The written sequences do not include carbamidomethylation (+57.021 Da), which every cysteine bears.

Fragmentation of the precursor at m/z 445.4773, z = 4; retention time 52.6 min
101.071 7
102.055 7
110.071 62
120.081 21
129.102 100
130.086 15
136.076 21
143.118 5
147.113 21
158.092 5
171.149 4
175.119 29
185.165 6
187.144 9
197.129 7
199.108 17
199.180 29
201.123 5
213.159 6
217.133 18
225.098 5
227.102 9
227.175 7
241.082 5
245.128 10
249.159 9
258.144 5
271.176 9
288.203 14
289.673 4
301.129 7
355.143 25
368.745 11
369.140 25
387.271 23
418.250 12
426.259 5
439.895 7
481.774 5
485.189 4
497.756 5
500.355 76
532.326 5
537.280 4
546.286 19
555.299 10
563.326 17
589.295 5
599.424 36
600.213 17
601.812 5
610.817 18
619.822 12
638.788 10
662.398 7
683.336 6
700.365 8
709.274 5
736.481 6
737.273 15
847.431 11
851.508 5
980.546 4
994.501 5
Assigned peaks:
129.102: y1-H2O
110.071: H immonium
199.180: a2
136.076: Y immonium
120.081: F immonium
147.113: y1
130.086: y1-NH3
638.788: y10^2
227.175: b2
101.071: Q immonium
683.336: y6
258.144: y2-NH3
Match: LILYHW[Dioxidation]THSFSSQK - very low
Precursor neutral mass: 1777.880 Da

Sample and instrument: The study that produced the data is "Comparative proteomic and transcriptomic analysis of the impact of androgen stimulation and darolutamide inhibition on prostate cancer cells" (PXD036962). The material is from Homo sapiens. Conditions of this sample: strain: VCaP; material: prostate cancer cell line. Proteins were proteolysed with trypsin. Fragment spectra were generated by HCD and measured on Q Exactive Plus.